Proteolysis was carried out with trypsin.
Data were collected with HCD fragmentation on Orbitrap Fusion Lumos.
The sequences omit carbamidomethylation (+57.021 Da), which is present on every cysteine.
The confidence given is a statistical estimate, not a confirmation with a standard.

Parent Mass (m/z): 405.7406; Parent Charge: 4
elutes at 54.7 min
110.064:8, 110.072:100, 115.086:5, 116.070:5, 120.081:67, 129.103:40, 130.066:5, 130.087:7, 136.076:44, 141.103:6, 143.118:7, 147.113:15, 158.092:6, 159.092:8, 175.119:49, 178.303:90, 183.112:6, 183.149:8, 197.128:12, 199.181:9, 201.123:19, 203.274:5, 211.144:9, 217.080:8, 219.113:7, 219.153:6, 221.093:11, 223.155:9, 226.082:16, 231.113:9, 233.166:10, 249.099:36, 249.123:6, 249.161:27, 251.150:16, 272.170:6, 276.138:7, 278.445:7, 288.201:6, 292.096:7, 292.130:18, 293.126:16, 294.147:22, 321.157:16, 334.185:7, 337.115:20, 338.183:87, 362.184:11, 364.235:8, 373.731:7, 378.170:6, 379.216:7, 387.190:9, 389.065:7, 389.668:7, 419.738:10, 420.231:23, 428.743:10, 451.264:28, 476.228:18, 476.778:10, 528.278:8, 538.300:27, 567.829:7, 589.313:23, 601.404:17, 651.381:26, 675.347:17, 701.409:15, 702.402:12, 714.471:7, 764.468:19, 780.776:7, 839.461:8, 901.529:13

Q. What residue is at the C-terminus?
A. Arginine, R.

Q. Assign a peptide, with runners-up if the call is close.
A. QHLNLLHILSLYR (almost certain, 99%)

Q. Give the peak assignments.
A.
y1: 175.119
y2: 338.183
y3: 451.264
y4: 538.300
y5: 651.381
y6: 764.468
y7: 901.529
b7++: 428.743
y1-NH3: 158.092
y2-NH3: 321.157
y6-H2O++: 373.731
b2-NH3: 249.099
b3-NH3: 362.184
b4-NH3: 476.228
b5-NH3: 589.313
b6-H2O: 701.409
b7-NH3: 839.461
b7-H2O++: 419.738
b7-NH3++: 420.231
int. LS-H2O: 183.112
int. LS: 201.123
int. HL-CO: 223.155
int. HL: 251.150
int. LLH: 364.235
immonium H: 110.072
immonium Y: 136.076

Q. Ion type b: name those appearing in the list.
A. b7.

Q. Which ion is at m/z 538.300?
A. m/z 538.300 = y4; the last 4 residues (SLYR), charge 1+.